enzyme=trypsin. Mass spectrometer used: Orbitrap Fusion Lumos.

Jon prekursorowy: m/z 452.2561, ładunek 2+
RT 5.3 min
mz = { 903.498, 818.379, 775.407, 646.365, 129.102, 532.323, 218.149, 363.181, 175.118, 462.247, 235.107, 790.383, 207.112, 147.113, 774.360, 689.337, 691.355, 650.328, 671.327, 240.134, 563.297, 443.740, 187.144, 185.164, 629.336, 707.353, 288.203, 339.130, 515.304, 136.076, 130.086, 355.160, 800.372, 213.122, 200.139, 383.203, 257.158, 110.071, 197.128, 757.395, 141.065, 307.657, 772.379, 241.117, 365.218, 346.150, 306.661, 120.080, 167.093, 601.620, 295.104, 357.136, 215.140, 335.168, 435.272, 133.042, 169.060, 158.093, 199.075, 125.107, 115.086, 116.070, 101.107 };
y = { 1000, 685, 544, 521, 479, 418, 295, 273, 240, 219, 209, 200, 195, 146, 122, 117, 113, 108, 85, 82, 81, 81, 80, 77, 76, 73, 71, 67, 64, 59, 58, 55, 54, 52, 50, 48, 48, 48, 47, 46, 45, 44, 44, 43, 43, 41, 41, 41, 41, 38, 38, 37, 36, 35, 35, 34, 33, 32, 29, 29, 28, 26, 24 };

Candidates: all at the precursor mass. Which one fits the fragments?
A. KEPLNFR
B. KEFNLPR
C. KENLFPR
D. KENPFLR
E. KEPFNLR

D

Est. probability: 99%
Marked peaks: 175.118: y1, 288.203: y2, 435.272: y3, 532.323: y4, 646.365: y5, 775.407: y6, 158.093: y1-NH3, 629.336: y5-NH3, 757.395: y6-H2O, 240.134: b2-H2O, 241.117: b2-NH3, 355.160: b3-NH3, 101.107: a1, 443.740: parent-NH3 2+, 903.498: parent, 120.080: imm F